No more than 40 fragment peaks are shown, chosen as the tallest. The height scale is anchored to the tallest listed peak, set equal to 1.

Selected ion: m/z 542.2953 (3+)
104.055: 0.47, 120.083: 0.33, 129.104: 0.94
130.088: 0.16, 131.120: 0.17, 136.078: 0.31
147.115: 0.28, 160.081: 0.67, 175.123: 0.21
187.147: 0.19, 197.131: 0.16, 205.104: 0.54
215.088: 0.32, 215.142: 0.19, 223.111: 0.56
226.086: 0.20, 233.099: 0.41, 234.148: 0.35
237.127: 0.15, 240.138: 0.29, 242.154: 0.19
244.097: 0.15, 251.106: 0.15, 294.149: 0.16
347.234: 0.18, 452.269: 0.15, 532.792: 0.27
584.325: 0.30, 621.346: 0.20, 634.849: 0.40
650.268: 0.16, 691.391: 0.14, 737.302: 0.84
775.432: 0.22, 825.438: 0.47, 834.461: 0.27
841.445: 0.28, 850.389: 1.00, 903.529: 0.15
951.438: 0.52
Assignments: 147.115 = y1; 234.148 = y2; 347.234 = y3; 775.432 = y7; 903.529 = y8; 452.269 = y8^2; 584.325 = y10^2; 634.849 = y11^2; 691.391 = y12^2; 244.097 = b2; 129.104 = y1-18; 130.088 = y1-17; 226.086 = b2-18; 136.078 = Imm-Y
Peptide call: ENLTTYKEDALLSK
Est. probability: 99%
Modifications: none | Intensity explained: 30% | Protein match: DNA polymerase I (polA, A0A1D2LXK9) | Organism: Brochothrix thermosphacta | Precursor neutral mass: 1623.864 Da | Order not fixed by the main ion series: E1-N2, T5-Y6, E8-L11

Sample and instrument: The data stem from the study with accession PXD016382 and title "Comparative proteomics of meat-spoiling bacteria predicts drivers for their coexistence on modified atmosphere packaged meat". The sample: material: bacterial cells; medium: meat simulation medium; time: exponential growth phase. The protein sample was treated with trypsin for digestion. Instrument and fragmentation method: Q Exactive HF-X, HCD.